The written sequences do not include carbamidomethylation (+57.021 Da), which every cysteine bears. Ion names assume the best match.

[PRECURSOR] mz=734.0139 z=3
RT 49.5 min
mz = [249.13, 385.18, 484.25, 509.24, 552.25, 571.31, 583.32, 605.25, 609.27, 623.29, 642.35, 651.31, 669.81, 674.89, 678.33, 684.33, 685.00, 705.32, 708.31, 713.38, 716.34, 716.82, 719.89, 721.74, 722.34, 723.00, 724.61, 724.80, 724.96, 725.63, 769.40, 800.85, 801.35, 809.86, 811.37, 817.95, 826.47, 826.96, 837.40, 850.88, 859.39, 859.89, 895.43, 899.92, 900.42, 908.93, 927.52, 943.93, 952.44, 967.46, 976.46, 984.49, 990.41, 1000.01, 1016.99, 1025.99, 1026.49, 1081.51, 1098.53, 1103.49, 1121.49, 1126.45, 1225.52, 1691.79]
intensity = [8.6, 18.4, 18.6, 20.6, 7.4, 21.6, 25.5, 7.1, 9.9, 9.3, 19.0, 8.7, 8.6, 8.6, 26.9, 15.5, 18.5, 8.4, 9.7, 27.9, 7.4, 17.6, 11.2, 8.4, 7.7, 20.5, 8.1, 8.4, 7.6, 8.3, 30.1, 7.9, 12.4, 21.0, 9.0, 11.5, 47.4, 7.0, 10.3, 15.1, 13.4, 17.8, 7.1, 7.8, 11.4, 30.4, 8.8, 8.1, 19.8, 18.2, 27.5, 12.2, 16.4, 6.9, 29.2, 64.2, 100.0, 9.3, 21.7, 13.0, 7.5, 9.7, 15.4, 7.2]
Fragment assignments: 249.13 [y2 +VM], 509.24 [y4 +PY], 623.29 [y5 +N], 811.37 [y7 +TS], 571.31 [b6], 642.35 [b7 +A], 713.38 [b8 +A], 826.47 [b9 +I], 927.52 [b10 +T], 1691.79 [b17]
Suggested sequence: TGDIAIAAITSCTNTSNPYVM
Probability correct: 0.90
PTMs: only the fixed ones
Molecular formula: C92H150N24O34S2
Monoisotopic mass: 2199.0188 Da
Mass error: +0.5 ppm
Bonds covered: 9 of 20
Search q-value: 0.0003
Protein: Aconitate hydratase A (acnA, P63433)
Protein's organism: Staphylococcus aureus
Cleavage: one end was not made by the enzyme
Residues whose order the peaks leave open: T1-I6, S11-N14, T15-S16, P18-Y19, V20-M21

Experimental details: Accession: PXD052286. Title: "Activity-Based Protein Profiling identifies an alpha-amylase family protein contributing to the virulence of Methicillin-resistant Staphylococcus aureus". Origin (species): Staphylococcus aureus. Activity-based protein profiling was used to find active retaining glycosidases in methicillin-resistant Staphylococcus aureus as possible drug targets. Live USA300 JE2 cells were labelled with a cocktail of three biotinylated glycosidase probes or with DMSO vehicle, in three biological replicates, and the probe-bound proteins were enriched on streptavidin and identified by LC-MS/MS. Candidate enzymes were then tested by CRISPRi silencing for growth, biofilm formation and virulence. Sample details: strain: USA300 JE2; material: cells; medium: tryptic soy agar with 100 mM MgCl2; time: 24 h growth; extract: streptavidin enrichment of probe-labelled proteins. Digest: trypsin. Setup: LTQ Orbitrap, CID.